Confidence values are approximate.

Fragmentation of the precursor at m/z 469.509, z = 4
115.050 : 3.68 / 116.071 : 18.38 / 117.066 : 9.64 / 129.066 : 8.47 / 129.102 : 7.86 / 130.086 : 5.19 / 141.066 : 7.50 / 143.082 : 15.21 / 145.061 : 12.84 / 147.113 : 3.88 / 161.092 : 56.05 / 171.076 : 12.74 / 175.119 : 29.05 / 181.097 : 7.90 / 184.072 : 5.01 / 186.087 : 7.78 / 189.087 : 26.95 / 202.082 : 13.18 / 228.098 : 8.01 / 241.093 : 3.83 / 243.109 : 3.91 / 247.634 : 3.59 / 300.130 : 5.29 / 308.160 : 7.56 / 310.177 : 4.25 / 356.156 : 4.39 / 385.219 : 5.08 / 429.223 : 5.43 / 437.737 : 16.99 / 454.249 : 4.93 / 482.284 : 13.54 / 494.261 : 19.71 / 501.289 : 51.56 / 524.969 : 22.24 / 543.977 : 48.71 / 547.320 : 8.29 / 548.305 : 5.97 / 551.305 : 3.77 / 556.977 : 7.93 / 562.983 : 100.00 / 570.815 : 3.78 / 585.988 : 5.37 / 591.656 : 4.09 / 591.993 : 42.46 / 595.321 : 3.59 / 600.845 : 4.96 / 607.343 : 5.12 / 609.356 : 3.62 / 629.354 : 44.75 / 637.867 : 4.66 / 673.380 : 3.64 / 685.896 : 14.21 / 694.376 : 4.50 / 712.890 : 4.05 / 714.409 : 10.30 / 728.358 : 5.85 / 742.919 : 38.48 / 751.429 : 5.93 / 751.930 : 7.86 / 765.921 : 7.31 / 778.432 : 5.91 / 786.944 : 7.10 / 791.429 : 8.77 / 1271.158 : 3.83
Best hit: TSGGAGGLGSLRASRLGTTR [near certain]
Modified residues: none
Chemical formula: C75H135N29O27
Calculated monoisotopic mass: 1874.0082 Da
Matched intensity: 76%
Taxon: Homo sapiens
Neutral mass: 1874.007 Da
Peak annotations: 115.050 [internal GG] | 117.066 [internal SG-28] | 129.066 [internal GA] | 145.061 [internal SG] | 161.092 [a_2] | 171.076 [b_2-18] | 175.119 [y_1] | 184.072 [internal SGG-18] | 186.087 [internal GGA] | 189.087 [b_2] | 202.082 [internal SGG] | 228.098 [b_3-18] | 243.109 [internal GGAG] | 356.156 [b_5-18] | 482.284 [y_14(3+)] | 501.289 [y_15(3+)] | 524.969 [y_16(3+)] | 543.977 [y_17(3+)] | 547.320 [y_5] | 562.983 [y_18(3+)] | 591.993 [y_19(3+)] | 600.845 [y_11-17(2+)] | 609.356 [y_11(2+)] | 629.354 [y_12-17(2+)] | 637.867 [y_12(2+)] | 685.896 [y_13-17(2+)] | 712.890 [b_16-17(2+)] | 714.409 [y_14-17(2+)] | 742.919 [y_15-17(2+)] | 751.429 [y_15(2+)] | 751.930 [y_15(2+) isotope] | 778.432 [y_16-17(2+)] | 786.944 [y_16(2+)] | 791.429 [b_18-18(2+)]

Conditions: The sample was obtained from Homo sapiens. Experimental condition: clinical group: histologically normal; time: adult; material: gallbladder; extract: basic reversed-phase peptide fractionation; method: basic reversed-phase fractionation, LTQ Orbitrap Elite; fraction: 01. Digestion enzyme: trypsin. MS/MS fragmentation: HCD.